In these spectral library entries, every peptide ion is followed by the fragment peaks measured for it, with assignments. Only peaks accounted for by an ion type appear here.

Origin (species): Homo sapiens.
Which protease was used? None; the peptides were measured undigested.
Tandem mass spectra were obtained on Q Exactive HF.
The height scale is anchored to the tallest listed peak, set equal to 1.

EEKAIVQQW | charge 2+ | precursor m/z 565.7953
-----
84.045 [0.651] <immonium E-H2O>
84.082 [0.366] <immonium K-NH3>
86.097 [1.000] <immonium L/I>
101.071 [0.692] <immonium Q>
102.055 [0.171] <a1>
159.092 [0.543] <immonium W>
205.097 [0.918] <y1>
231.098 [0.224] <a2>
241.082 [0.078] <b2-H2O>
259.093 [0.226] <b2>
315.145 [0.744] <y2-H2O>
316.129 [0.931] <y2-NH3>
333.155 [0.163] <y2>
369.178 [0.153] <b3-H2O>
387.188 [0.061] <b3>
412.292 [0.071] <internal-KAIV>
440.213 [0.587] <b4-H2O>
443.206 [0.086] <y3-H2O>
444.187 [0.077] <y3-NH3>
458.224 [0.384] <b4>
553.299 [0.722] <b5-H2O>
571.308 [0.256] <b5>
652.367 [0.423] <b6-H2O>
670.378 [0.109] <b6>
-----
Reliability: 99%

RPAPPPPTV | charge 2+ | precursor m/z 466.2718
-----
70.066 [0.463] <immonium P>
72.082 [0.090] <immonium V>
74.061 [0.013] <immonium T>
118.087 [0.055] <y1>
171.113 [0.015] <internal-PT-CO>
199.108 [0.014] <internal-PT>
201.124 [0.023] <y2-H2O>
219.134 [0.019] <y2>
254.162 [0.101] <b2>
296.161 [0.013] <internal-PPT>
298.176 [0.013] <y3-H2O>
307.189 [0.025] <b3-H2O>
316.188 [0.022] <y3>
325.199 [0.369] <b3>
395.229 [0.062] <y4-H2O>
413.240 [0.076] <y4>
422.252 [1.000] <b4>
492.283 [0.022] <y5-H2O>
510.294 [0.026] <y5>
519.305 [0.940] <b5>
589.335 [0.024] <y6-H2O>
607.345 [0.016] <y6>
616.358 [0.313] <b6>
814.456 [0.091] <b8>
-----
Reliability: 99%

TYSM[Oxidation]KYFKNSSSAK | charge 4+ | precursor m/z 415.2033
-----
120.081 [0.231] <immonium F>
129.103 [1.000] <y1-H2O>
130.087 [0.271] <y1-NH3>
136.076 [0.910] <immonium Y>
147.113 [0.244] <y1>
159.076 [0.036] <internal-SA>
201.124 [0.031] <y2-NH3>
218.151 [0.046] <y2>
235.075 [0.056] <internal-SM[Oxidation]>
237.124 [0.593] <a2>
265.118 [0.108] <b2>
305.182 [0.131] <y3>
363.168 [0.033] <internal-SM[Oxidation]K>
392.214 [0.048] <y4>
434.732 [0.032] <y8++>
479.246 [0.196] <y5>
575.277 [0.036] <y6-H2O>
576.267 [0.049] <y6-NH3>
593.291 [0.344] <y6>
704.355 [0.040] <y7-NH3>
721.387 [0.066] <y7>
868.453 [0.133] <y8>
1031.518 [0.125] <y9>
1159.616 [0.112] <y10>
-----
Reliability: 99%

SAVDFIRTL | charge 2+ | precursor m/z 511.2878
-----
72.081 [0.567] <immonium V>
86.097 [0.120] <immonium L/I>
120.081 [0.063] <immonium F>
131.082 [0.464] <a2>
132.102 [0.026] <y1>
143.118 [0.052] <internal-AV-CO>
159.076 [0.388] <b2>
171.113 [0.012] <internal-AV>
187.107 [0.042] <internal-VD-CO>
215.103 [0.078] <internal-VD>
233.150 [0.019] <y2>
235.108 [0.011] <internal-DF-CO>
258.144 [0.035] <b3>
263.103 [0.027] <internal-DF>
286.140 [0.012] <internal-AVD>
362.170 [0.025] <internal-VDF>
372.224 [0.035] <y3-NH3>
373.172 [0.012] <b4>
376.187 [0.012] <internal-DFI>
389.250 [0.115] <y3>
502.334 [0.196] <y4>
532.287 [0.044] <internal-DFIR>
649.403 [0.613] <y5>
746.419 [0.014] <y6-H2O>
747.406 [0.018] <y6-NH3>
764.429 [1.000] <y6>
845.490 [0.010] <y7-H2O>
863.498 [0.385] <y7>
934.531 [0.010] <y8>
-----
Reliability: 99%

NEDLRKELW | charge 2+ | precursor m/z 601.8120
-----
84.045 [0.143] <immonium E-H2O>
84.081 [0.104] <immonium K-NH3>
86.097 [0.750] <immonium L/I>
87.056 [0.286] <a1>
88.040 [0.268] <immonium D>
102.055 [0.213] <immonium E>
159.092 [0.408] <immonium W>
205.097 [0.867] <y1>
216.098 [0.406] <a2>
226.082 [0.109] <b2-H2O>
244.093 [0.205] <b2>
318.181 [0.201] <y2>
359.120 [0.070] <b3>
434.219 [0.119] <b7-H2O++>
499.765 [0.153] <b8++>
527.330 [0.080] <internal-LRKE>
731.420 [0.101] <y5>
756.394 [0.072] <b6>
844.504 [0.726] <y6>
857.447 [0.066] <a7>
868.421 [0.156] <b7-NH3>
885.439 [1.000] <b7>
959.533 [0.989] <y7>
970.526 [0.560] <a8>
998.521 [0.291] <b8>
-----
Reliability: 99%